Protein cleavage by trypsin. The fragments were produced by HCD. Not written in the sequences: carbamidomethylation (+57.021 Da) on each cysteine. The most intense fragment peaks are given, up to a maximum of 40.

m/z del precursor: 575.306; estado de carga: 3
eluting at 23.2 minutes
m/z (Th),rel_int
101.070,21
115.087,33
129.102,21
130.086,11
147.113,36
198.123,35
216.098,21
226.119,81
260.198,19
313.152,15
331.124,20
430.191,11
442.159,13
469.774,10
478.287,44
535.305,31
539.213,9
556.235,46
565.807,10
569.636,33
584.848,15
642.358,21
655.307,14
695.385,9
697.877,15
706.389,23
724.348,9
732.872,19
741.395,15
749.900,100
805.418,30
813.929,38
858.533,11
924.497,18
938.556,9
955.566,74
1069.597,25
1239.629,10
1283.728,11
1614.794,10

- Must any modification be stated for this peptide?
  Nope.

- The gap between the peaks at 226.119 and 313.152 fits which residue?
  The interval measures 87.033 and matches serine (S), residue mass 87.032.

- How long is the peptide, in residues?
  It contains 15 residues.

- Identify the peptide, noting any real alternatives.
  PQSQDVNPNTRVQLK
Confidence: 0.99

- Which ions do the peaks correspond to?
  101.070 = imm(Q), 129.102 = y1-H2O, 130.086 = y1-NH3, 147.113 = y1, 198.123 = a2, 216.098 = int(QS), 226.119 = b2, 260.198 = y2, 313.152 = b3, 331.124 = int(SQD), 430.191 = int(SQDV), 469.774 = y8-NH3^2+, 478.287 = y8^2+, 535.305 = y9^2+, 539.213 = b5-NH3, 556.235 = b5, 569.636 = p-NH3^3+, 584.848 = y10^2+, 642.358 = y11^2+, 655.307 = b6, 697.877 = y12-NH3^2+, 706.389 = y12^2+, 724.348 = b13-NH3^2+, 732.872 = b13^2+, 741.395 = y13-NH3^2+, 749.900 = y13^2+, 805.418 = y14-NH3^2+, 813.929 = y14^2+, 938.556 = y8-NH3, 955.566 = y8, 1069.597 = y9, 1283.728 = y11

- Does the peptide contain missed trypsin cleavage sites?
  Yes: after R11 (1 in all).

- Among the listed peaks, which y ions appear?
  y1, y2, y8, y9, y10, y11, y12, y13 and y14.